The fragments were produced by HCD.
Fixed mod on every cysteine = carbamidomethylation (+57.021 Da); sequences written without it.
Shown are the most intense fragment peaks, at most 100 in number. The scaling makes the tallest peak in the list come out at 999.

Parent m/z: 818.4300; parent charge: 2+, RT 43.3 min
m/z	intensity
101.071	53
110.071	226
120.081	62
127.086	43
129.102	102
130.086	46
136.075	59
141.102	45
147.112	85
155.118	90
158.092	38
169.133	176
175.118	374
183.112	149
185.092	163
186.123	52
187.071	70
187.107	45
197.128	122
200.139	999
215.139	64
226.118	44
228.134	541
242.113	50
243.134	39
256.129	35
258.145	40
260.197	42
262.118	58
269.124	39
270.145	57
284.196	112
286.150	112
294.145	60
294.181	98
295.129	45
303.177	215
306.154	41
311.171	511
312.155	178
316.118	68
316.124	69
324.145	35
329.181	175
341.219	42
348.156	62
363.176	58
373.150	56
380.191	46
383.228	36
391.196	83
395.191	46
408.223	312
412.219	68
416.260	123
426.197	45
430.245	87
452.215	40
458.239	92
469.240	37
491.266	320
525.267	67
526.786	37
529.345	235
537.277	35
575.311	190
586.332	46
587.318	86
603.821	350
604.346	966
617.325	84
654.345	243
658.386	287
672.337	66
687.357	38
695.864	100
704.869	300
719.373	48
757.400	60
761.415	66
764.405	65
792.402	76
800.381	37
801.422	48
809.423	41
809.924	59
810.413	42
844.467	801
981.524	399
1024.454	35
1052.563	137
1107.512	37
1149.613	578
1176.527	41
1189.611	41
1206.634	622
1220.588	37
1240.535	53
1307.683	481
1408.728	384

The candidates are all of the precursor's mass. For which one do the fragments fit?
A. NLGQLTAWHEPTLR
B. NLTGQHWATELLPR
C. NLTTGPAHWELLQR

Final answer: C, NLTTGPAHWELLQR. b and y ion matches: 5 for A, 8 for B and 23 for C.

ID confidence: almost certain
Peak identities: 101.071: imm(Q), 110.071: imm(H), 158.092: y1-17, 175.118: y1, 197.128: LT-18 internal, 200.139: a2, 215.139: LT internal, 226.118: GPA internal, 228.134: b2, 243.134: EL internal, 256.129: TGP internal, 286.150: y2-17, 303.177: y2, 306.154: PAH internal, 311.171: b3-18, 312.155: b3-17, 324.145: HW internal, 329.181: b3, 363.176: GPAH internal, 412.219: b4-18, 416.260: y3, 469.240: b5-18, 491.266: y7^2, 526.786: y8^2, 529.345: y4, 575.311: y9^2, 603.821: y10^2, 654.345: y11^2, 658.386: y5, 695.864: y12-18^2, 704.869: y12^2, 761.415: y13^2, 764.405: a8, 792.402: b8, 809.423: precursor-18^2, 809.924: precursor-17^2, 844.467: y6, 981.524: y7, 1052.563: y8, 1107.512: b10, 1149.613: y9, 1189.611: y10-17, 1206.634: y10, 1307.683: y11, 1408.728: y12